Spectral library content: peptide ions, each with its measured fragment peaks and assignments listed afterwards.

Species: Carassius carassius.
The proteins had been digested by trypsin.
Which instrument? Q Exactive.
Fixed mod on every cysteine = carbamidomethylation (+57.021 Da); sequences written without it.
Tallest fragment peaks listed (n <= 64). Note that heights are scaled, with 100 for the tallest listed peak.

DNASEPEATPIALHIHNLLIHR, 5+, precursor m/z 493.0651
162.550 3
175.119 5 y1
183.149 13
195.039 2
199.107 3 int(TP)
213.050 2 b2-NH3
218.011 2
227.102 2 int(EP)
230.076 14 b2
230.785 2
234.122 2
251.149 3 int(LH)
264.100 2
301.114 6 b3
312.178 2 y2
387.489 4
418.684 5
425.260 12 y3
516.650 13
538.343 7 y4
546.871 4
568.004 4
568.329 4 y9-NH3²⁺
577.338 4
633.884 5
650.143 4
651.439 4
669.403 11
725.933 6
765.473 6 y6
785.619 4
851.020 4
902.529 14 y7
1016.600 4
1026.202 4
1336.794 34 y11
1546.930 100 y13
2038.525 8
Certainty: confident, 99%

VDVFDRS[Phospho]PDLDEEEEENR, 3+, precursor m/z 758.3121
154.611 14
162.541 44
190.142 19
199.810 15
215.102 41 b2
221.139 19
233.142 15
235.974 16
246.504 23
289.161 34 y2
299.061 44
300.156 23
314.172 24 b3
359.028 28
366.555 20
418.202 21 y3
418.759 40
547.246 21 y4
650.194 52
676.290 94 y5
720.357 29
736.367 31
805.327 90 y6
873.748 8
934.373 100 y7
975.430 36
980.893 45
1030.415 37
1049.404 32 y8
1112.456 35
1223.593 56
1638.720 87
2619.213 98
Certainty: confident, 99%

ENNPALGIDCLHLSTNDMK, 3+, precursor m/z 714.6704
162.497 2
162.556 4
162.607 2
169.096 3 int(PA)
174.399 2
191.085 3
201.123 2 int(LS)
208.072 3
219.081 2
226.082 4 b2-H2O
227.064 3 b2-NH3
227.174 3
244.092 12 b2
278.153 19 y2
282.184 2 int(PAL)
323.097 3
339.202 3 int(PALG)
340.124 12 b3-H2O
346.328 3
418.683 4
418.740 6
433.207 3
437.178 7 b4-H2O
446.699 11
473.225 3 y8²⁺
546.903 5
595.627 5 y16³⁺
616.297 4
650.205 13
667.296 5 y11²⁺
695.304 22 y6
722.340 4
723.851 4
737.339 4
791.421 5
795.341 4
808.393 9 y7
844.409 7 y15²⁺
888.455 5
891.858 4
945.445 10 y8
957.506 23
968.442 6
1486.288 6
1503.690 100 y13
1616.781 54 y14
1784.866 34 y16
Certainty: confident, 99%

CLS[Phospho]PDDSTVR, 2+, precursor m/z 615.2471
155.118 3
162.580 6
167.082 2
175.119 13 y1
201.086 2
201.124 3 int(TV)
203.961 2
212.066 2
222.469 3
229.099 4
229.118 5
241.080 3
246.127 42 a2
257.096 2
262.139 6
264.739 2
274.121 13 b2
282.109 6
296.082 3
309.128 3
335.135 4
343.143 14 b3-H3PO4
395.183 3
407.701 5
413.265 3
418.823 6
420.706 4
423.358 3
441.122 7 b3
443.695 4
445.251 15
462.266 20 y4
477.766 4
481.743 4
520.231 4
534.813 4
544.323 30
547.042 5
557.749 13
566.255 7 prec-H3PO4²⁺
566.796 4
577.295 26 y5
578.283 5
619.316 4
649.272 6
650.294 16
692.321 16 y6
762.361 6
775.336 6
789.375 88 y7
840.377 6
858.395 100 y8-H3PO4
Certainty: confident, 99%

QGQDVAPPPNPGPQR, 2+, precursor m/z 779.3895
162.432 3
175.118 2 y1
201.746 1
280.286 1
297.122 2 b3-NH3
300.124 1
301.113 2 int(GQD)
359.407 2
411.162 6 b4-H2O
412.145 11 b4-NH3
418.506 2
480.255 3 y9²⁺
483.213 3
490.200 2
511.217 6 b5-NH3
546.637 2
554.306 8 y5
581.267 3 b6-H2O
582.254 2 b6-NH3
583.707 2
633.732 2
649.757 5
722.850 2
731.936 2
750.735 4
750.938 3
765.401 3 y7
770.881 2 prec-NH3²⁺
862.452 4 y8
942.477 3 y9-NH3
959.506 100 y9
978.586 3
1030.537 36 y10
1035.930 3
1129.605 10 y11
1244.630 3 y12
1325.371 3
1371.332 4
1539.752 7
Certainty: confident, 99%